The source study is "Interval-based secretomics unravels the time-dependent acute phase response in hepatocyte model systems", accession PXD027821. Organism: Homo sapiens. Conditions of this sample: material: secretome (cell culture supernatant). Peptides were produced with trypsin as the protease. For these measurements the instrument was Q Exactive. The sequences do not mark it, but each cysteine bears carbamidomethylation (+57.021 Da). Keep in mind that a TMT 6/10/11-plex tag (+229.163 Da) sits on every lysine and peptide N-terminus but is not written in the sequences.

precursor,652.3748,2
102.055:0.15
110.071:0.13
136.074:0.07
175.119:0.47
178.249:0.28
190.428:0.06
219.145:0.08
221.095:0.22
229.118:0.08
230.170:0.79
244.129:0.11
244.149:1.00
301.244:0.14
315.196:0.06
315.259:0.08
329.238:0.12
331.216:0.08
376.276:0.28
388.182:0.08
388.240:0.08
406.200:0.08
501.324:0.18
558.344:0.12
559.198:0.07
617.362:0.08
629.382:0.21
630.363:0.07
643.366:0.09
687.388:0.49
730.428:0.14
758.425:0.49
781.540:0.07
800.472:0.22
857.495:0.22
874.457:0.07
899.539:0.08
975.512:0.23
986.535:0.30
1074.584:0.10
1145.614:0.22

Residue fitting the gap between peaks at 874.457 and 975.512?
The gap is 101.055, which matches threonine (T), residue mass 101.048.

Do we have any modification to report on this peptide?
No, nothing to report.

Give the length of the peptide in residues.
9 residues in total.

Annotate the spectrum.
- 102.055: imm. E
- 175.119: y1
- 230.170: tag ion
- 244.129: y4-NH3^2
- 301.244: a1
- 329.238: b1
- 388.182: y3-NH3
- 558.344: b3
- 617.362: y5
- 643.366: p-H2O^2
- 687.388: b4
- 800.472: b5
- 874.457: y7
- 899.539: b6
- 975.512: y8

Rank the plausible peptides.
VTQEIVTER
Est. probability: 99%

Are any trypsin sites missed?
Zero.

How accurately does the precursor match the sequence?
Theory gives m/z 652.3746; the error is then +0.3 ppm.